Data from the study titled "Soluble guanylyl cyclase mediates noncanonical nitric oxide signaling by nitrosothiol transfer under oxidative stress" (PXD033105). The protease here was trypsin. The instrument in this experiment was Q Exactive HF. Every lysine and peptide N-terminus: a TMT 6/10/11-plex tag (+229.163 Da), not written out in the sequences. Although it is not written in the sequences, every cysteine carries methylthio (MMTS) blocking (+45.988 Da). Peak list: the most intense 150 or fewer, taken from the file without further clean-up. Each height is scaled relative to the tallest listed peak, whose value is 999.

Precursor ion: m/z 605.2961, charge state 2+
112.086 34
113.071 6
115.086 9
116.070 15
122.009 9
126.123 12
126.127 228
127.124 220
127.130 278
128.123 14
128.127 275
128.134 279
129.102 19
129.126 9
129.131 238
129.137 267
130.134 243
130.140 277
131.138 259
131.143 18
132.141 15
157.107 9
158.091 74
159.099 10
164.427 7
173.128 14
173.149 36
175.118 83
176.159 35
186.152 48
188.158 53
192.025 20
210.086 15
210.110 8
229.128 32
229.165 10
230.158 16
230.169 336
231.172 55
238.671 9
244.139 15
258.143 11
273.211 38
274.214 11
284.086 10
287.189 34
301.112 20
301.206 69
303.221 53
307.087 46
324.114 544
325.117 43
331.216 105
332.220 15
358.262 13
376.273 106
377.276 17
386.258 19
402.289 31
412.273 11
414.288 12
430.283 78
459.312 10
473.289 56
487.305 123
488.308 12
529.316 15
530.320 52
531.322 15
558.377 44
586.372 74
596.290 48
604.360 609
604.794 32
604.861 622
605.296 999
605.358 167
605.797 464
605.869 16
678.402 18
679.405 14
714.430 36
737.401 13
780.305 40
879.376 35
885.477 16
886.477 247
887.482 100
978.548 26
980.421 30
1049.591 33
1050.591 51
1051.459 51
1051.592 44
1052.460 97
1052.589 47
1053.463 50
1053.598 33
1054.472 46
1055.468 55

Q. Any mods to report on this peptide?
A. Nope.

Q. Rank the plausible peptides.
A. TVGVQGDCR
Match probability: 99%

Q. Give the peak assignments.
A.
112.086,R-NH3 immonium
126.123,reporter
126.127,reporter
127.124,reporter
127.130,reporter
128.123,reporter
128.127,reporter
128.134,reporter
129.126,reporter
129.131,reporter
129.137,reporter
130.134,reporter
130.140,reporter
131.138,reporter
131.143,reporter
132.141,reporter isotope
157.107,y1-H2O
158.091,y1-NH3
175.118,y1
230.169,cleaved tag
231.172,cleaved tag isotope
301.112,QGD internal
303.221,a1
307.087,y2-NH3
324.114,y2
325.117,y2 isotope
331.216,b1
332.220,b1 isotope
402.289,a2
412.273,b2-H2O
430.283,b2
459.312,a3
487.305,b3
488.308,b3 isotope
558.377,a4
586.372,b4
596.290,p-H2O 2+
605.296,p 2+
605.797,p 2+ isotope
714.430,b5
780.305,y7
879.376,y8
886.477,b7
887.482,b7 isotope

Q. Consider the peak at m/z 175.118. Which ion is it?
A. For m/z 175.118, the assignment is y1: the last residue (R), charge 1+.